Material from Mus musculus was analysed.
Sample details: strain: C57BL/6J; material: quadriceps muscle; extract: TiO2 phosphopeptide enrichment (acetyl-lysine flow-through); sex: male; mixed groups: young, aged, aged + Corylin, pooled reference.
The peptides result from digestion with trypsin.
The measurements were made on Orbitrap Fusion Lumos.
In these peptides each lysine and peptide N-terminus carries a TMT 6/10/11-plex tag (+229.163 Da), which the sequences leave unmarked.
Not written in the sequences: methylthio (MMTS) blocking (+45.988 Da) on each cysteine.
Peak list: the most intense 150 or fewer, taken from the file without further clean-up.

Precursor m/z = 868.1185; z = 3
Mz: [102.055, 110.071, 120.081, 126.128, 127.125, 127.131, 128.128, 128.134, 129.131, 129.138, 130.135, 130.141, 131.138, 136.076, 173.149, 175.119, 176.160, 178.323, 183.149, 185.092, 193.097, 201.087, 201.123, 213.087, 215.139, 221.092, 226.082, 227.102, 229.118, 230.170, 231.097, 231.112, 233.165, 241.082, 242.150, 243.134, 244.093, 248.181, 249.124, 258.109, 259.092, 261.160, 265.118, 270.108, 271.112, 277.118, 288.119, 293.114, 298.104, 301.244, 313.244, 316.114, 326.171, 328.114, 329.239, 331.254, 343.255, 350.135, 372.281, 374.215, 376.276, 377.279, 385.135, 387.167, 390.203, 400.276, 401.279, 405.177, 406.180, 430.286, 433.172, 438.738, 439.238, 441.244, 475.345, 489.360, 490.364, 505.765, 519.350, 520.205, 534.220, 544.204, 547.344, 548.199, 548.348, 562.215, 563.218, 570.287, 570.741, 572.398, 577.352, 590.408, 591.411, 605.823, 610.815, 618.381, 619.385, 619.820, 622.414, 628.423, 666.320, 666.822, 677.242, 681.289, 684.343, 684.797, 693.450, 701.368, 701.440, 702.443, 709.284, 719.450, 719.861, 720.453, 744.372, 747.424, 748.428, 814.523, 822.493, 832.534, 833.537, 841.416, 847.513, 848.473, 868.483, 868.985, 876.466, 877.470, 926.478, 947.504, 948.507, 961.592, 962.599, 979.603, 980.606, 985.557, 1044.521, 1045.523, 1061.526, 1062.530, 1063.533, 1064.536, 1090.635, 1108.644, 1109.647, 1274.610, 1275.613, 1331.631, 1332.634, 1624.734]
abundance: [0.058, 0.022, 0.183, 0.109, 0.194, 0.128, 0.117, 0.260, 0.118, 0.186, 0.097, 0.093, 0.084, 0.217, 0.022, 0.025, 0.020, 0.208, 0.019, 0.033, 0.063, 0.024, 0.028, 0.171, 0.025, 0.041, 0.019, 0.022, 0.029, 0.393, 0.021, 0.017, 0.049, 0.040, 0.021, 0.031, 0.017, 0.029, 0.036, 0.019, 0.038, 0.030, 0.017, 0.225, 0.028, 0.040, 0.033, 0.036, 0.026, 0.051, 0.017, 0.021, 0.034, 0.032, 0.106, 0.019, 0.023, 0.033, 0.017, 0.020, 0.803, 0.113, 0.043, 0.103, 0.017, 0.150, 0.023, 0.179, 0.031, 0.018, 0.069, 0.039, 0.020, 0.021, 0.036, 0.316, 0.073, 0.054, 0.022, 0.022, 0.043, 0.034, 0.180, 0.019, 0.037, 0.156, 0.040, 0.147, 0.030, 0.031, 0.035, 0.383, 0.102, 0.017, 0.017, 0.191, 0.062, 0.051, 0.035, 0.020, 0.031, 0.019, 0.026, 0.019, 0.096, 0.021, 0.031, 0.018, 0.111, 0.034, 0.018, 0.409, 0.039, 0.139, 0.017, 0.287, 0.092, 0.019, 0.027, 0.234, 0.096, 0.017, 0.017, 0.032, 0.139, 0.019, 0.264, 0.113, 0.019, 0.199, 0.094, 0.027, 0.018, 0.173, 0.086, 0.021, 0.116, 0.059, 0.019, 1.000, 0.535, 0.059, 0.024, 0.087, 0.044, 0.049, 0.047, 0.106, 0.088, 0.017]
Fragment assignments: 376.28 y1 +K, 489.36 y2 +L, 590.41 y3 +T, 719.45 y4 +E, 832.53 y5 +L, 979.60 y6 +F, 1108.64 y7 +E, 329.24 b1 +V, 400.28 b2 +A, 547.34 b3 +F, 618.38 b4 +A, 747.42 b5 +E, 876.47 b6 +E, 947.50 b7 +A, 1062.53 b8 +D, 1274.61 b10 +PD, 1331.63 b11 +G, 572.40 y3-H2O, 701.44 y4-H2O, 814.52 y5-H2O, 961.59 y6-H2O, 1090.64 y7-H2O, 1044.52 b8-H2O, 301.24 a1, 372.28 a2, 519.35 a3, 848.47 a6, 185.09 DP-CO internal, 193.10 GY-CO internal, 201.09 AE internal, 213.09 DP internal, 215.14 TL internal, 221.09 GY internal, 231.10 ET internal, 233.17 FL-CO internal, 241.08 EE-H2O internal, 243.13 LE internal, 249.12 EF-CO internal, 259.09 EE internal, 261.16 FL internal, 265.12 YE-CO internal, 270.11 PDG internal, 277.12 EF internal, 293.11 YE internal, 298.10 EAD-H2O internal, 316.11 EAD internal, 328.11 DPD internal, 350.14 GYE internal, 385.14 DPDG internal, 390.20 EFL internal, 433.17 PDGY internal, 562.22 PDGYE internal, 709.28 PDGYEF internal, 102.06 imm(E), 120.08 imm(F), 136.08 imm(Y), 230.17 whole tag, 126.13 tag reporter, 127.13 tag reporter, 127.13 tag reporter, 128.13 tag reporter, 128.13 tag reporter, 129.13 tag reporter, 129.14 tag reporter, 130.14 tag reporter, 130.14 tag reporter, 131.14 tag reporter, 271.11 PDG internal+i, 377.28 y1+i, 401.28 b2+i, 490.36 y2+i, 548.35 b3+i, 563.22 PDGYE internal+i, 591.41 y3+i, 619.39 b4+i, 702.44 y4-H2O+i, 720.45 y4+i, 748.43 b5+i, 833.54 y5+i, 877.47 b6+i, 948.51 b7+i, 962.60 y6-H2O+i, 980.61 y6+i, 1045.52 b8-H2O+i, 1063.53 b8+i, 1064.54 b8+2i, 1109.65 y7+i, 1275.61 b10+i, 1332.63 b11+i
First choice: VAFAEEADPDGYEFLETLK
Estimated confidence: 99%
Runners-up: n/a
Modified residues: only the fixed ones; Theoretical neutral mass: 2601.3256 Da; Error: +3.1 ppm; Intensity explained: 83%; Backbone bonds with an ion: 17 of 18; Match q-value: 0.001; Protein: Calsequestrin-1 (Casq1, O09165); Residues: 286-304; Taxon: Mus musculus; Observed mass: 2601.334 Da; Termini: one end was not made by the enzyme; Residues whose order the peaks leave open: P9-D10